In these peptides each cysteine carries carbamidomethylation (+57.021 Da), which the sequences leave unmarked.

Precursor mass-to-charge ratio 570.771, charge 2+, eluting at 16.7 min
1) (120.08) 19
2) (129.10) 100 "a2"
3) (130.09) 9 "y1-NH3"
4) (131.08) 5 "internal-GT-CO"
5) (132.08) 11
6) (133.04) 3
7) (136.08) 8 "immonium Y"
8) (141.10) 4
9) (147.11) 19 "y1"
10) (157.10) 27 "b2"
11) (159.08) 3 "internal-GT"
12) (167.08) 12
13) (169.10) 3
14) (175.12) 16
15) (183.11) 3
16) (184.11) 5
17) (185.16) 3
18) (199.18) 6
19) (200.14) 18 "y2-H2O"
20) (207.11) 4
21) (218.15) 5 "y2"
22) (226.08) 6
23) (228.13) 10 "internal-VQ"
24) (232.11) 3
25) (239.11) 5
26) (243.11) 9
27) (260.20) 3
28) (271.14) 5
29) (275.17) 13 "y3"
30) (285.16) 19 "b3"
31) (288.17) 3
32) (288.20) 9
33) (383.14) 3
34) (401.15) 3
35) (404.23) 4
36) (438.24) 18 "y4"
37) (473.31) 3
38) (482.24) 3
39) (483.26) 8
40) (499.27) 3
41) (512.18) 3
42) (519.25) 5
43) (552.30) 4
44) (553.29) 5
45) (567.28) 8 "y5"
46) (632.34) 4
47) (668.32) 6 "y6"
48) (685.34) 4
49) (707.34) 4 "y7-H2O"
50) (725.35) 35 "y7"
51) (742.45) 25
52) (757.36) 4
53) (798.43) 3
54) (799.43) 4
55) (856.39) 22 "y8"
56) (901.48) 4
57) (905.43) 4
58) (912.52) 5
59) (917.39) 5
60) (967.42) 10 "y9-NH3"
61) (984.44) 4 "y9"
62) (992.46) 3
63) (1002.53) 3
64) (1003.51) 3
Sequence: GVQMGTEYGAK
Estimated probability: 99%
Modifications: none; Explained intensity: 58%; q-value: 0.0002; Neutral mass: 1139.527 Da; Order taken from the database: G1-V2

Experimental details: The protease used was trypsin. Spectra were acquired by HCD fragmentation; the instrument was Q Exactive HF.